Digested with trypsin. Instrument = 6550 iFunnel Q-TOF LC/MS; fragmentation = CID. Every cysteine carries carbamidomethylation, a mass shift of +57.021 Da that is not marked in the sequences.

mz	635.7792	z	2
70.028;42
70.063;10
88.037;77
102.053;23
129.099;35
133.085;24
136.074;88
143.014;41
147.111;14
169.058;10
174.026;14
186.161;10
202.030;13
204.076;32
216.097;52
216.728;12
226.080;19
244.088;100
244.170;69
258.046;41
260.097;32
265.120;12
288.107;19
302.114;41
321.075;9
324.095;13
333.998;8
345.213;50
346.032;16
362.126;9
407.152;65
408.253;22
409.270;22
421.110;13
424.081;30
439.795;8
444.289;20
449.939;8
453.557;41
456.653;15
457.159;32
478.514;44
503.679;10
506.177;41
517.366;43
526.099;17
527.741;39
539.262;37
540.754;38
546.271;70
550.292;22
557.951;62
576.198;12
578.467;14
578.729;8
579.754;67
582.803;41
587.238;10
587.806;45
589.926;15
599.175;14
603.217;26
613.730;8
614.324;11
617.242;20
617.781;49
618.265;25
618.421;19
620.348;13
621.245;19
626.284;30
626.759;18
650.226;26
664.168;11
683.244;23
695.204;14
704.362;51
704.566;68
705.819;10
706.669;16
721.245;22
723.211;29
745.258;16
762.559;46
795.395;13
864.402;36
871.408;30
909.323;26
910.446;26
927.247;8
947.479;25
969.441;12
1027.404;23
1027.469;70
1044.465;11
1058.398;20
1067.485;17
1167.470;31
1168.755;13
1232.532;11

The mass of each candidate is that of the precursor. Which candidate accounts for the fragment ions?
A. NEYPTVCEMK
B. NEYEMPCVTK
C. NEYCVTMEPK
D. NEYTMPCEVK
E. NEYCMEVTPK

NEYCMEVTPK, choice E.

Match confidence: 99%
Ion assignments:
m/z 70.063: imm. P
m/z 136.074: imm. Y
m/z 147.111: y1
m/z 216.097: a2
m/z 226.080: b2-H2O
m/z 244.088: b2
m/z 244.170: y2
m/z 345.213: y3
m/z 407.152: b3
m/z 444.289: y4
m/z 626.759: p-H2O^2
m/z 704.362: y6
m/z 864.402: y7
m/z 909.323: b7-NH3
m/z 1027.404: b8
m/z 1027.469: y8